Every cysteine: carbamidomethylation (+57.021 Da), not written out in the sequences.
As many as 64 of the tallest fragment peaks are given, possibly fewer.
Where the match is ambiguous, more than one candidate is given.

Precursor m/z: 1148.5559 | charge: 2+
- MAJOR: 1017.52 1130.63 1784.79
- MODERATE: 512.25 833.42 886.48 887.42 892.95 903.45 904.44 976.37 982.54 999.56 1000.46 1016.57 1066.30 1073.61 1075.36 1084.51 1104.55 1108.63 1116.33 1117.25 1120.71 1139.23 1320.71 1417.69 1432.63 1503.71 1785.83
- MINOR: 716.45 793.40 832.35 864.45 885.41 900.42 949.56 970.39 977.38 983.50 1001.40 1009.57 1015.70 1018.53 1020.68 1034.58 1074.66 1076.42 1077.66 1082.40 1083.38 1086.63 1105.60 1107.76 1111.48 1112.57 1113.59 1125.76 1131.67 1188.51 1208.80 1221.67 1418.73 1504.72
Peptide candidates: {"LVDAIPALADELVM[Oxidation]EHGNLME": "low, 50%", "LVDAIPALADELVMEHGNLM[Oxidation]E": "very low, 35%"}
Peak identities (first sequence): b5 512.25, b8 793.40, b9 864.45, y16^2 892.95, y17^2 949.56, y8 976.37, y8+i 977.38, b19-H2O^2 1000.46, b19^2 1009.57, y9 1075.36, y9+i 1076.42, b11 1108.63, y10 1188.51, b12 1221.67, b13 1320.71, y12 1432.63, y13 1503.71, y13+i 1504.72, y16 1784.79, y16+i 1785.83

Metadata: For these measurements the instrument was Orbitrap Fusion ETD and fragmentation was done by CID. Fragment tolerance: 0.5 m/z. No biological sample was used; the peptides were synthesised.